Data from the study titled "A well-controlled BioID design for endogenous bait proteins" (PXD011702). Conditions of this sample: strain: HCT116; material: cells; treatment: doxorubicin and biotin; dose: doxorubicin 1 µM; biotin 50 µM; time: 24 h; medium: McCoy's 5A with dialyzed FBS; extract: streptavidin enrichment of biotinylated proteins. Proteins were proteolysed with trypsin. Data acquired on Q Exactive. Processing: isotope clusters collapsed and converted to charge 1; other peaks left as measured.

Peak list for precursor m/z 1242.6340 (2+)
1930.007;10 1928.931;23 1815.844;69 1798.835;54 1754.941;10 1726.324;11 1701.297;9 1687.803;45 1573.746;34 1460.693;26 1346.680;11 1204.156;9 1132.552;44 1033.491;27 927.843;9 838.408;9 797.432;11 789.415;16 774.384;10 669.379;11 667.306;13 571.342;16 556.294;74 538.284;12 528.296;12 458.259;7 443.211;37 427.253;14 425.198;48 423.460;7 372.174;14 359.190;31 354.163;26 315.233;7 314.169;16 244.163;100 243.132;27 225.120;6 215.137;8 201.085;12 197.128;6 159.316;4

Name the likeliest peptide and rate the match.
ELEALIQNLDNVVEDSMLVDPK
How sure: firm, 99%

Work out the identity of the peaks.
201.085	internal EA
215.137	a2
225.120	b2-H2O
243.132	b2
244.163	y2
314.169	internal LEA
354.163	b3-H2O
359.190	y3
372.174	b3
425.198	b4-H2O
427.253	internal LEAL
443.211	b4
458.259	y4
528.296	a5
538.284	b5-H2O
556.294	b5
571.342	y5
669.379	b6
789.415	y7
797.432	b7
1033.491	y9
1132.552	y10
1460.693	y13
1573.746	y14
1687.803	y15
1798.835	y16-NH3
1815.844	y16
1928.931	y17

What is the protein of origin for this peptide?
Vigilin (HDLBP, Q00341), residues 789 to 810.